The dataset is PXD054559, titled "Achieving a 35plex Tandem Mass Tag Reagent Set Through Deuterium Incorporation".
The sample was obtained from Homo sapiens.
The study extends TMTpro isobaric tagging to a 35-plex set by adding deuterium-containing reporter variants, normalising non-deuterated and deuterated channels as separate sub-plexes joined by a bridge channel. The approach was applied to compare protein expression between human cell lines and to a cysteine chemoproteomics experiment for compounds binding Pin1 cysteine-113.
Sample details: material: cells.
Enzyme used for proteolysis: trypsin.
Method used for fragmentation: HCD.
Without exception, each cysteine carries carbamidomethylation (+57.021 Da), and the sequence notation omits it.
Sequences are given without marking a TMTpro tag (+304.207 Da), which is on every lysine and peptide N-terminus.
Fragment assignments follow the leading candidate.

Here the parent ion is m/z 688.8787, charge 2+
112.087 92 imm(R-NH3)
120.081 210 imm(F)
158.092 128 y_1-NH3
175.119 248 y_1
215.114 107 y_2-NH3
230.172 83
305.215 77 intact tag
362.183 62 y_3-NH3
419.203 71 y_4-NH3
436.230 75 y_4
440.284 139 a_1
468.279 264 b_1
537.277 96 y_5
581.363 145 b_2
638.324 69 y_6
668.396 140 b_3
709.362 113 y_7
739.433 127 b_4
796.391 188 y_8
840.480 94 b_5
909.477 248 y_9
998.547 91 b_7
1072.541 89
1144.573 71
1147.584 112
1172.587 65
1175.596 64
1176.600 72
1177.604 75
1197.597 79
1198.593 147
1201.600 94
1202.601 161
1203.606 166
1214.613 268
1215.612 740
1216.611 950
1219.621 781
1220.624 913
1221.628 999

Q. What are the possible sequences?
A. YLSATTGFGR
Match confidence: 99%
Alternatives: n/a